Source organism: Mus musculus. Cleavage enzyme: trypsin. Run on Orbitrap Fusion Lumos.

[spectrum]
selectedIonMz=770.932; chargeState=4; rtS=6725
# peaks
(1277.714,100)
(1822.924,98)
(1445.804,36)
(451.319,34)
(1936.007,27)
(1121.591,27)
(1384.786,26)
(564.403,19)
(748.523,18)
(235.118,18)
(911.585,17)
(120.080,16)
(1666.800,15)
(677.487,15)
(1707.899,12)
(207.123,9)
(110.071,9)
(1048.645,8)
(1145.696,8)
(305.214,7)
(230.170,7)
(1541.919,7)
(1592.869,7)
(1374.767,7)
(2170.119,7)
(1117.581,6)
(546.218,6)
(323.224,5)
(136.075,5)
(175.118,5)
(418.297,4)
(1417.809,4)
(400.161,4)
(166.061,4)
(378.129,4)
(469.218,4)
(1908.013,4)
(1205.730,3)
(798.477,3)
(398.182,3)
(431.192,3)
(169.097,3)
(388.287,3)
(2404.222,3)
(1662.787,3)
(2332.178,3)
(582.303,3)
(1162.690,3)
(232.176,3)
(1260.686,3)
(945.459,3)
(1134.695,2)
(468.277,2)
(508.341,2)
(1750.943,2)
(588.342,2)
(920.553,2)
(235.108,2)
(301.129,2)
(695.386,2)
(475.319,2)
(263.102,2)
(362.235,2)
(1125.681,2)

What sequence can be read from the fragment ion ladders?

The 4+ precursor ion, m/z 770.932, has neutral mass 3079.699 Da.

For the y series, read from the C-terminus and start from water plus a proton (19.018):
y1 451.319: +432.301 = K(+304.21)
y2 564.403: +113.084 = L/I
y3 677.487: +113.084 = L/I
y4 748.523: +71.036 = A
y5 911.585: +163.062 = Y
y6 1048.645: +137.060 = H
y7 1145.696: +97.051 = P
Between the last y ion and the whole peptide (MH+): 1935.01 = a gap of unknown composition

From the N-terminus, the b series, with one proton (1.007) as its origin:
b1 362.235: +361.228 = G with the terminal +304.21
b 1162.690: +800.455 = a gap of unknown composition
b 1277.714: +115.024 = D
b 1374.767: +97.053 = P
b 1445.804: +71.037 = A
b 1592.869: +147.065 = F
b 1707.899: +115.030 = D
b 1822.924: +115.025 = D
b 1936.007: +113.083 = L/I
b 2170.119: +234.112 = perhaps A + Y, or F + S, or H + P (order unknown)
b 2404.222: +234.103 = perhaps A + Y, or F + S, or H + P (order unknown)
What remains between the final b ion and the whole peptide (MH+, less water)? 658.47 = a gap of unknown composition

Partial sequence: (+304.21)-G<gap 800.455>DPAFDDLPHYALLK(+304.21). Any L could be I.

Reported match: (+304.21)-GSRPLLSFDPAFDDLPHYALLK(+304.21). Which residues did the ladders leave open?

- SRPLLSF: calculated 800.454, observed 800.455
Calculated mass 3079.699 Da; observed 3079.699 Da.

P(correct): 99%
Annotated peaks:
imm. H: 110.07
imm. F: 120.08
imm. Y: 136.08
internal PA: 169.10
internal PH-28: 207.12
internal SF: 235.11
internal PH: 235.12
internal FD: 263.10
internal HY: 301.13
tag ion: 305.21
b1: 362.24
internal FDD: 378.13
internal PHY: 398.18
internal FDPA: 431.19
y1: 451.32
internal PHYA: 469.22
internal PAFDD: 546.22
y2: 564.40
internal PHYAL: 582.30
b3-17: 588.34
y3: 677.49
internal PHYALL: 695.39
y4: 748.52
b5-17: 798.48
y5: 911.59
y6: 1048.65
a8: 1134.70
y7: 1145.70
b8: 1162.69
b9-17: 1260.69
b9: 1277.71
b10: 1374.77
a11: 1417.81
b11: 1445.80
b12: 1592.87
b13: 1707.90
b14: 1822.92
a15: 1908.01
b15: 1936.01
b17: 2170.12
b19: 2404.22